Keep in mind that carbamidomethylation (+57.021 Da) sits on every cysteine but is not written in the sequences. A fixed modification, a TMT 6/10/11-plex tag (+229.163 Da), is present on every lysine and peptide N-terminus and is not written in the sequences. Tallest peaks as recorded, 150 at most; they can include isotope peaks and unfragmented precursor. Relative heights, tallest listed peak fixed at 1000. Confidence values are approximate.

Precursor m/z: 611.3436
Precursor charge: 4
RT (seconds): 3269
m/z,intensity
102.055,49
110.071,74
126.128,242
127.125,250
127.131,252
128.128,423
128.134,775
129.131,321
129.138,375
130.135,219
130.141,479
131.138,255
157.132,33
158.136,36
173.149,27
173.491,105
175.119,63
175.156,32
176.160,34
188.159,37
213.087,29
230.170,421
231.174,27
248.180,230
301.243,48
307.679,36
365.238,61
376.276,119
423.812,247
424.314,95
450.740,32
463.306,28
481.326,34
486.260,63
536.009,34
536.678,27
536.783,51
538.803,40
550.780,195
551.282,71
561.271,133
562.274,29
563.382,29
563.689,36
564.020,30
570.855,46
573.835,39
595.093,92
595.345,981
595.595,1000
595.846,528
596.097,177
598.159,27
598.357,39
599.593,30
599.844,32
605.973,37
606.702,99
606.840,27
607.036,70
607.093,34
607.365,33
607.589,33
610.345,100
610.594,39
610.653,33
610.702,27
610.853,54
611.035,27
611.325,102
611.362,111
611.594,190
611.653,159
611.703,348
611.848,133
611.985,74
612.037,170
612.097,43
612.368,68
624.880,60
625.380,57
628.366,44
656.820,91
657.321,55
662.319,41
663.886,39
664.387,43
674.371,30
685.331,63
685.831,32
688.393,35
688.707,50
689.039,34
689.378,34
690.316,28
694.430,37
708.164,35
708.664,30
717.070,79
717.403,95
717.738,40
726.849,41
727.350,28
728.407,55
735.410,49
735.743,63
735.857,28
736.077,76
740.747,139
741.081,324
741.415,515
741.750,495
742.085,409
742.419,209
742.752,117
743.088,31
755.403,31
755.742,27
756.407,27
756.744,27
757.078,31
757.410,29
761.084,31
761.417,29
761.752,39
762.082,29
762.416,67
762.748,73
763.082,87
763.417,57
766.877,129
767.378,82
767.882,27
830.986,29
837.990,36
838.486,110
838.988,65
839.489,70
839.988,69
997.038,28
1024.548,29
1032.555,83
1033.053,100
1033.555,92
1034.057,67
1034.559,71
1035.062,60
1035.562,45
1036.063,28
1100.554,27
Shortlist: {"SEDEM(+15.99)KASEDLKK": "fairly confident, 90%"}
PTMs: oxidation on M5 | Chemical formula: C93[13C]16H184N20[15N]4O35S | Calculated monoisotopic mass: 2441.3495 Da | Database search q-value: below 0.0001 | Residues the ladder does not order: S1-D3, A7-E9, L11-K12
Fragment ions: 595.595 -> precursor-CH4SO++++ M+1 | 595.345 -> precursor-CH4SO++++ | 128.134 -> reporter ion | 595.846 -> precursor-CH4SO++++ M+2 | 130.141 -> reporter ion | 128.128 -> reporter ion | 230.170 -> intact tag | 129.138 -> reporter ion | 129.131 -> reporter ion | 131.138 -> reporter ion | 127.131 -> reporter ion | 127.125 -> reporter ion | 423.812 -> y3++ | 126.128 -> reporter ion | 130.135 -> reporter ion | 596.097 -> precursor-CH4SO++++ M+3 | 561.271 -> b3 | 376.276 -> y1 | 424.314 -> y3++ M+1 | 624.880 -> y7++ | 625.380 -> y7++ M+1 | 102.055 -> imm E | 662.319 -> a4 | 536.009 -> y8+++ | 607.093 -> precursor-NH3++++ | 481.326 -> y4++ | 562.274 -> b3 M+1 | 690.316 -> b4 | 606.840 -> precursor-H2O++++ | 231.174 -> intact tag M+1

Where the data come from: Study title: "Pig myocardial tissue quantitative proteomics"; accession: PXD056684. This one is from Sus scrofa domesticus. The study asks how low cumulative doses of doxorubicin affect the myocardium of pigs with pre-existing left ventricular pressure overload from aortic banding. Sixteen pigs were split into control, doxorubicin, banding and banding plus doxorubicin groups, and the heart tissue was analysed by TMT10plex quantitative proteomics, with groups mixed within each multiplex run. Recorded for this sample: strain: Large White; material: myocardial tissue. Enzymatic digestion was performed using trypsin. Instrument = Orbitrap Fusion; fragmentation = HCD.